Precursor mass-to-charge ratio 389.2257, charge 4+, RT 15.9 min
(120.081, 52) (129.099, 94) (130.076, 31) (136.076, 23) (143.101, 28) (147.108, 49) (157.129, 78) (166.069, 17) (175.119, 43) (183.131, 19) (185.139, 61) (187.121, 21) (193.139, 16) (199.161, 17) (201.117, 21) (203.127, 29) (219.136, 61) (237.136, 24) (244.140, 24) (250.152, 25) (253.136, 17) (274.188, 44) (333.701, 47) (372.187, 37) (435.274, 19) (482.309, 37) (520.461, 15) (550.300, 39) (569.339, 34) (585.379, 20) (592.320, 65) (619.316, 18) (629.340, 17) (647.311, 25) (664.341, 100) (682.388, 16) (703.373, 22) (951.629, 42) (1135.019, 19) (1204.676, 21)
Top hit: IVHPPKPPADLDVR
Reliability: 60%
Ions assigned: 175.119 = y1; 274.188 = y2; 372.187 = y3-NH3; 1204.676 = y11

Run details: Proteins were cut into peptides with trypsin.